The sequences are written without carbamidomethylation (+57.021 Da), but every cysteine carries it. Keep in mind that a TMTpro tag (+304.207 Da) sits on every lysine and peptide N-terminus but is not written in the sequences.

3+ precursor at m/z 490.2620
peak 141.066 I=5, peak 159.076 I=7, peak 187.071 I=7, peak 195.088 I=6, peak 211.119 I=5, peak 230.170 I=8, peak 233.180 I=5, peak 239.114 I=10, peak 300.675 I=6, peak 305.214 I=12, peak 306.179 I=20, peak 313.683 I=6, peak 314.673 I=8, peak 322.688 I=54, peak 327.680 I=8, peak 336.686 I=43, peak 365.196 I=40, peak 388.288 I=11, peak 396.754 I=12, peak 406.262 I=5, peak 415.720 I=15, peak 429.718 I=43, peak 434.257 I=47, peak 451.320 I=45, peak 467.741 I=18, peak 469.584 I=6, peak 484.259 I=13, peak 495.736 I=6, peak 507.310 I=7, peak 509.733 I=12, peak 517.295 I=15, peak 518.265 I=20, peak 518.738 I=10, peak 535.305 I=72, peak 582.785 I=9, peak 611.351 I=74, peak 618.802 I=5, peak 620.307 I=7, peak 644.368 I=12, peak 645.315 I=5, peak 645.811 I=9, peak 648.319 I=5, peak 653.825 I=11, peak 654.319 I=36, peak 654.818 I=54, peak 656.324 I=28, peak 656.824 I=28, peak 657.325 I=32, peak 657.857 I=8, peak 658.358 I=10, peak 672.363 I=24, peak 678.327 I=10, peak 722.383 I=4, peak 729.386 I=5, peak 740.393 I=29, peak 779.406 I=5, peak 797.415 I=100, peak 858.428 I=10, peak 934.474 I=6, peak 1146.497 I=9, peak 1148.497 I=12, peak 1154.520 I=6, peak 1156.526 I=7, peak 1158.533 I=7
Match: ETHGECK, 99%
Molecular formula: C49[13C]14H103N13[15N]4O20S; Theoretical neutral mass: 1467.7637 Da; Precursor error: +0.3 ppm; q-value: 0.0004; Measured neutral mass: 1467.764 Da; Order not shown by the fragments: none
Fragment ions:
ion	m/z
y1	451.320
y2	611.351
y2++	306.179
y3	740.393
y4	797.415
y5	934.474
y5++	467.741
y6++	518.265
b1	434.257
b2	535.305
b3	672.363
b3++	336.686
b4	729.386
b4++	365.196
b5	858.428
b5++	429.718
b6++	509.733
y3-H2O	722.383
y4-H2O	779.406
b2-H2O	517.295
b3-H2O++	327.680
a1	406.262
a2	507.310
a3	644.368
precursor-H2O+++	484.259
int(GE-CO)	159.076
int(GE)	187.071
int(HG)	195.088
int(TH-CO)	211.119
int(TH)	239.114
intact tag	305.214

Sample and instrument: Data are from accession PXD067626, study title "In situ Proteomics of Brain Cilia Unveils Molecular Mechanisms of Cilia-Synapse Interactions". The biological material was derived from Mus musculus. Conditions of this sample: extract: streptavidin-enriched biotinylated proteins; fraction: fraction 2. Peptides were produced with trypsin as the protease. Ions fragmented via HCD.